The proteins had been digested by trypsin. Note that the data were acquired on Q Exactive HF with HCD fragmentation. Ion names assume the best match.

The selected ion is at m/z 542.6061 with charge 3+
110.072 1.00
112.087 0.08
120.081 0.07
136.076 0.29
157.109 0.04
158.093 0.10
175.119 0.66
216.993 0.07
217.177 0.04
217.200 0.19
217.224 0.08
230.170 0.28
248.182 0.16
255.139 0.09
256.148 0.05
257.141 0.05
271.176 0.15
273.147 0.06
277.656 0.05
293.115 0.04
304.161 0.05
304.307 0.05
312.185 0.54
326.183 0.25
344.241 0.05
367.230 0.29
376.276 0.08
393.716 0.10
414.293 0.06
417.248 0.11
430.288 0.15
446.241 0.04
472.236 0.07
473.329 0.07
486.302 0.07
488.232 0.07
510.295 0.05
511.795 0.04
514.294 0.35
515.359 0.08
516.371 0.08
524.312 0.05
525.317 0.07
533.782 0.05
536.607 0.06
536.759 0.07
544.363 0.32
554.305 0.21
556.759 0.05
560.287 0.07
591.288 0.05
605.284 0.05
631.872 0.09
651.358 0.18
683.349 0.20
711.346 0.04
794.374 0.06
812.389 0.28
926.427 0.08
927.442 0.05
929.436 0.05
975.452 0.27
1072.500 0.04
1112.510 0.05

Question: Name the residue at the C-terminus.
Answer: Residue: arginine (R).

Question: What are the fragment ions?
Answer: 175.119 = y1 +R | 304.161 = y2 +E | 417.248 = y3 +L | 554.305 = y4 +H | 277.656 = y4++ | 683.349 = y5 +E | 812.389 = y6 +E | 975.452 = y7 +Y | 488.232 = y7++ | 1112.510 = y8 +H | 556.759 = y8++ | 367.230 = b1 +(tmt)-H | 514.294 = b2 +F | 651.358 = b3 +H | 326.183 = b3++ | 472.236 = b5++ +YE | 1072.500 = b6 +E | 536.759 = b6++ | 605.284 = b7++ +H | 157.109 = y1-H2O | 158.093 = y1-NH3 | 794.374 = y6-H2O | 486.302 = a2 | 536.607 = prec-H2O+++ | 293.115 = internal-YE | 110.072 = imm. H | 112.087 = imm. R-NH3 | 120.081 = imm. F | 136.076 = imm. Y | 230.170 = tag ion

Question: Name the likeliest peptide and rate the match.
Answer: (tmt)-HFHYEEHLER
Match probability: 99%

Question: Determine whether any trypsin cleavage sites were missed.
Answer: No site was missed.

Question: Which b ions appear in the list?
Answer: b1, b2, b3, b5, b6 and b7.

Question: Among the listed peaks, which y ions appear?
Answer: y1, y2, y3, y4, y5, y6, y7 and y8.